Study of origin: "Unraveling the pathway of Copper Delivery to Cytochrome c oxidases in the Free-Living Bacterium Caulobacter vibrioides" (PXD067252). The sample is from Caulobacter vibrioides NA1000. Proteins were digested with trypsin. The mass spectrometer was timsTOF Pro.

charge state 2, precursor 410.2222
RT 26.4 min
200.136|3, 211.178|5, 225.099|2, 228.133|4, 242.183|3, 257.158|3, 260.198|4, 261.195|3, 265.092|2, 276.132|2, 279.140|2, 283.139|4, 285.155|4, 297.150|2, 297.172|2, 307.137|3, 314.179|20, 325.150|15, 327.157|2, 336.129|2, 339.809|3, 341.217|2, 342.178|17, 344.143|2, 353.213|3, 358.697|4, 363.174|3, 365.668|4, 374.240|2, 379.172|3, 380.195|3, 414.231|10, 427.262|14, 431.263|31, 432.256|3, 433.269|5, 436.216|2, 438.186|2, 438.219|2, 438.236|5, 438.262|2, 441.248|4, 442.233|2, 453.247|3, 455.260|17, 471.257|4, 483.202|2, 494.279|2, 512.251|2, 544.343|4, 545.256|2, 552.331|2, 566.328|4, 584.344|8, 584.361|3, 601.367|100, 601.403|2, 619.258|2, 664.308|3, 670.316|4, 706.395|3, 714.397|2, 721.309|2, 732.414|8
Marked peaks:
* 260.198 = y2+ +IK
* 374.240 = y3+ +N
* 431.263 = y4+ +G
* 544.343 = y5+ +L
* 601.367 = y6+ +G
* 732.414 = y7+ +M
* 414.231 = y4-NH3+
* 584.344 = y6-NH3+
* 228.133 = int. NI
* 285.155 = int. LGN
* 342.178 = int. GLGN
Top candidate: SMGLGNIK [99%]
Molecular formula: C34H62N10O11S; Backbone bonds with an ion: 6 of 7; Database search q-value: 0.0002; Source protein: Immunity protein CdzI (cdzI, A0A0H3IZB7); Protein positions: 60-67; Taxon: Caulobacter vibrioides